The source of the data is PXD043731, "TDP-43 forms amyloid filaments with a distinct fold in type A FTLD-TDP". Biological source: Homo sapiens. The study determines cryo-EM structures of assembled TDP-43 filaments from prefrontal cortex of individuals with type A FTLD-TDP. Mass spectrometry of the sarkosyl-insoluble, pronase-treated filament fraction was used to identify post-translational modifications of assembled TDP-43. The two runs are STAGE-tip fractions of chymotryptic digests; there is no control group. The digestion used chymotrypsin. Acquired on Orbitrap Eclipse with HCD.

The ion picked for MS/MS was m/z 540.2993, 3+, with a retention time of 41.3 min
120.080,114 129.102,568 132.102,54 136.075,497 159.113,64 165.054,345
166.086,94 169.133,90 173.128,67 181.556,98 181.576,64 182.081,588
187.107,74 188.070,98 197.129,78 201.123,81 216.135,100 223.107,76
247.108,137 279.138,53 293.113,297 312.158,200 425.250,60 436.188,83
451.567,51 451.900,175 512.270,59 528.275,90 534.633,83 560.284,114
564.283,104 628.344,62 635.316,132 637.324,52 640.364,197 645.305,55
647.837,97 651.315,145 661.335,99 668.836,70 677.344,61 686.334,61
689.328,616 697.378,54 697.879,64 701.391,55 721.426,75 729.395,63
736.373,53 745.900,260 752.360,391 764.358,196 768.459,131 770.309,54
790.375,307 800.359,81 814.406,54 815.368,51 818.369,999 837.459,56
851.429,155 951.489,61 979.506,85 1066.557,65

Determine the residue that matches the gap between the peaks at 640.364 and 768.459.
It works out to 128.095, which fits lysine (K) (residue mass 128.095).

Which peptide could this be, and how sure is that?
KPVDLSKVTSKC[Carbamidomethyl]GSL
Estimated probability: 99%

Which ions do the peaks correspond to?
132.102 y1, 201.123 y2-18, 436.188 y4, 512.270 PVDLS internal, 534.633 precursor-17(3+), 564.283 y5, 640.364 b6, 647.837 y12(2+), 651.315 y6, 697.378 y13(2+), 697.879 y13(2+) M+1, 745.900 y14(2+), 752.360 y7, 768.459 b7, 851.429 y8, 1066.557 y10

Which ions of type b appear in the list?
b6 and b7.

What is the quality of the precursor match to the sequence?
Computed m/z 540.2993, giving 0.0 ppm error.

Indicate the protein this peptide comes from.
Microtubule-associated protein tau (MAPT, P10636), residues 628 to 642.

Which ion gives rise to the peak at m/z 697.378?
Identity of m/z 697.378: y13(2+) - the last 13 residues (VDLSKVTSKCGSL), charge 2+.